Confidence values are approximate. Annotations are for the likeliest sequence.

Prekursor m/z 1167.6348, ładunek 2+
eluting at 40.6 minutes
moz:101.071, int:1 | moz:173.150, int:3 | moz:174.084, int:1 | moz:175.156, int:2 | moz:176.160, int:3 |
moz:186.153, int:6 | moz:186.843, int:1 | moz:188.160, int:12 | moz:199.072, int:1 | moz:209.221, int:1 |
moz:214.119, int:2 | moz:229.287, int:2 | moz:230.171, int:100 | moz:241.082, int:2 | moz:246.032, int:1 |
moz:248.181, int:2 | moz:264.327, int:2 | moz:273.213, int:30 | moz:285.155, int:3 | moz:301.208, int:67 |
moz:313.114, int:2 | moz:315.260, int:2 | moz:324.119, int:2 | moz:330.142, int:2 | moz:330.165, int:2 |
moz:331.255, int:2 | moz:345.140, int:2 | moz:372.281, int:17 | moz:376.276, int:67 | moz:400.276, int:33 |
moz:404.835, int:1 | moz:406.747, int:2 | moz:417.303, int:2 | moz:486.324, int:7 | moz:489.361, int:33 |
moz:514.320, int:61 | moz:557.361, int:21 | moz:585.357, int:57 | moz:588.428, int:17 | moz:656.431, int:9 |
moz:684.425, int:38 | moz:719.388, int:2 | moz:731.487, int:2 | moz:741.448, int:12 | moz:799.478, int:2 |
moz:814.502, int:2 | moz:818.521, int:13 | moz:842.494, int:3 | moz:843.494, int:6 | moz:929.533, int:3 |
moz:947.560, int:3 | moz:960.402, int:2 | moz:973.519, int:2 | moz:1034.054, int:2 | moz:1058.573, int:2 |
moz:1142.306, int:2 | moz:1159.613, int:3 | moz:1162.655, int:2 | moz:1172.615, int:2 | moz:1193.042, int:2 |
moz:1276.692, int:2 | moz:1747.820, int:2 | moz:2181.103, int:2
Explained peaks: 101.071 = Imm-Q; 214.119 = VN internal; 230.171 = whole tag; 273.213 = a1; 285.155 = VNA internal; 301.208 = b1; 330.142 = NSQ internal; 330.165 = SE[+14.0157]V internal; 345.140 = SQE internal; 372.281 = a2; 376.276 = y1; 400.276 = b2; 486.324 = a3; 489.361 = y2; 514.320 = b3; 557.361 = a4; 585.357 = b4; 588.428 = y3; 656.431 = a5; 684.425 = b5; 731.487 = y4; 741.448 = b6; 814.502 = a7; 818.521 = y5; 842.494 = b7; 929.533 = b8; 947.560 = y6; 1058.573 = b9; 1162.655 = y8; 1172.615 = b10; 1276.692 = y9
Proposed peptides:
1. [+229.1629]-AVNAVGTSENSQESE[+14.0157]VIK[+229.1629] (good, 90%)
Modifications: a TMT 6/10/11-plex tag on the N-terminus, methylation on E15 and a TMT 6/10/11-plex tag on K18 | Calculated monoisotopic mass: 2333.2480 Da | Precursor mass error: +3.0 ppm | Backbone bonds with an ion: 16 of 17 | Protein match: Myomesin 2 (Myom2, Q14BI5) | Measured neutral mass: 2333.255 Da

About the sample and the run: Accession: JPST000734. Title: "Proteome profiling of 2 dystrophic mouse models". The origin of the sample is Mus musculus. Recorded for this sample: strain: C57BL/6 background; material: tibialis anterior muscle; health: mixed: healthy and Duchenne muscular dystrophy models; time: 16 weeks of age; multiplexed genotypes: wild type, mdx, mdx52 (3 mice each); fraction: IEF fraction 54. Proteins were subjected to digestion with trypsin. The instrument in this experiment was Q Exactive; ions were fragmented by HCD.